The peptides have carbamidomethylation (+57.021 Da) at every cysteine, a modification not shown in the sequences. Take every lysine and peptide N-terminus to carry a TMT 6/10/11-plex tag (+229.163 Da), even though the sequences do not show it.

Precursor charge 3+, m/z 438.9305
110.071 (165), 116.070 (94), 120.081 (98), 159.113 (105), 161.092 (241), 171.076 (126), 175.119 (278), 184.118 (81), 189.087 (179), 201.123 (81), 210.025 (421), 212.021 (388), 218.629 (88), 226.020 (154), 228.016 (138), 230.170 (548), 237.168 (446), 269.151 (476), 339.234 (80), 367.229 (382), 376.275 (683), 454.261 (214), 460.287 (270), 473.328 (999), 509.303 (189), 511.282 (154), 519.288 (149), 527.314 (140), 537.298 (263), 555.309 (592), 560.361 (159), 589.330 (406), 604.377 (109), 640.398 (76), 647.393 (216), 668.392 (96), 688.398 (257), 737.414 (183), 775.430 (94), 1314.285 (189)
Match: HSTLSSPK [99%]
PTMs: only the fixed ones
Theoretical neutral mass: 1313.7709 Da
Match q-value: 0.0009
Protein: Pleckstrin homology domain-containing family A member 5 (PLEKHA5, Q9HAU0)
Position in protein: 521-528
Order not shown by the fragments: none
Labelled peaks: 376.275 -> y(1), 473.328 -> y(2), 237.168 -> y(2)^2, 560.361 -> y(3), 647.393 -> y(4), 367.229 -> b(1), 184.118 -> b(1)^2, 454.261 -> b(2), 555.309 -> b(3), 668.392 -> b(4), 218.629 -> b(2)-H2O^2, 537.298 -> b(3)-H2O, 269.151 -> b(3)-H2O^2, 737.414 -> b(5)-H2O, 339.234 -> a(1), 527.314 -> a(3), 640.398 -> a(4), 161.092 -> internal ST-CO, 171.076 -> internal ST-H2O, 189.087 -> internal ST, 201.123 -> internal LS, 110.071 -> imm. H, 230.170 -> whole tag

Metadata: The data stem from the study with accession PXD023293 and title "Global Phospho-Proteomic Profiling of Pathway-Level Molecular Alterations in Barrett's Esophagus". Sample from Homo sapiens. The sample: material: esophageal biopsy; multiplexed: Barrett's esophagus, paired adjacent normal and non-Barrett's control biopsies. The digestion used trypsin. Data were collected on Q Exactive HF-X. Fragment peaks have been charge-reduced to 1+ wherever their charge could be determined.